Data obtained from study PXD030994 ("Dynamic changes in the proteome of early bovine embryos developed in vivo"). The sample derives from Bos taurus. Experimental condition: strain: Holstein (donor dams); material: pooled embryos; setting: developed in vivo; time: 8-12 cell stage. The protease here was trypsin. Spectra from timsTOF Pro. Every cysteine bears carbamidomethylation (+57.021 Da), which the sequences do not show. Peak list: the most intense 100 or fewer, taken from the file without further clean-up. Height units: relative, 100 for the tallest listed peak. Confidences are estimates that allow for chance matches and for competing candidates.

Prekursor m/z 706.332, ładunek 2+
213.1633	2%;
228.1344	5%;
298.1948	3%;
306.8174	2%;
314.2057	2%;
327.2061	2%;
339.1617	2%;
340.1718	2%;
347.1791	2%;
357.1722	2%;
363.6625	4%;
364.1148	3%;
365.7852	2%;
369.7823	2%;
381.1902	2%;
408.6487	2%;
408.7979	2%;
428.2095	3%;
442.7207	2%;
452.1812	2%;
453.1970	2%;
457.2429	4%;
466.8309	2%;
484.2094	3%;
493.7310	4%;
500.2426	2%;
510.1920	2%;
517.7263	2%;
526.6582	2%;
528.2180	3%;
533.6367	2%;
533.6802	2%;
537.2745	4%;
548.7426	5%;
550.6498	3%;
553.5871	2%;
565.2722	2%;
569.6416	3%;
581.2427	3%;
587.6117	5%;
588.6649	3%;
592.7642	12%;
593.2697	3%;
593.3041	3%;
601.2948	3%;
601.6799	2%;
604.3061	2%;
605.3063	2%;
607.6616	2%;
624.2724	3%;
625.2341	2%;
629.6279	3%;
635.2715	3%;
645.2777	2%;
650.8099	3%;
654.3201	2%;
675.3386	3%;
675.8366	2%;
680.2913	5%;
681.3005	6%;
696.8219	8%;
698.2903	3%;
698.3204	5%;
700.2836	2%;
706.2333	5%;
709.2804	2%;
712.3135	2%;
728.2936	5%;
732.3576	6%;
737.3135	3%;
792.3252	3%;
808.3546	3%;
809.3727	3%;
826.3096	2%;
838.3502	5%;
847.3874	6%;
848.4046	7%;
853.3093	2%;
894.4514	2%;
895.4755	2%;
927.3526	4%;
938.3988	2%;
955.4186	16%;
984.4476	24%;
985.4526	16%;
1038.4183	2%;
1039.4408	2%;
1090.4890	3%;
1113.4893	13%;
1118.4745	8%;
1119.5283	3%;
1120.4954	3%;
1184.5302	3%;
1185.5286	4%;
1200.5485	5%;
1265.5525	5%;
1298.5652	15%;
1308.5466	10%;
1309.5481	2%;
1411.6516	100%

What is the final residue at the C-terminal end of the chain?
Lysine, symbol K.

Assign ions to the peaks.
228.1344 = b2; 428.2095 = b4; 452.1812 = internal-NAEH; 457.2429 = y3; 484.2094 = y8-NH3^2+; 537.2745 = a5; 548.7426 = y9-NH3^2+; 565.2722 = b5; 592.7642 = y10^2+; 593.2697 = y10^2+ 13C; 604.3061 = y4; 605.3063 = y4 13C; 624.2724 = b11-H2O^2+; 675.3386 = y5; 680.2913 = b6; 732.3576 = y6; 737.3135 = b7; 808.3546 = b8; 847.3874 = y7; 938.3988 = b9-NH3; 955.4186 = b9; 984.4476 = y8; 985.4526 = y8 13C; 1090.4890 = a10; 1113.4893 = y9; 1118.4745 = b10; 1184.5302 = y10; 1185.5286 = y10 13C; 1265.5525 = b11; 1298.5652 = y11; 1411.6516 = parent

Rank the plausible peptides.
1) LNAEHDGAFYFK, probability 99%

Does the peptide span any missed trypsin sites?
No missed cleavages.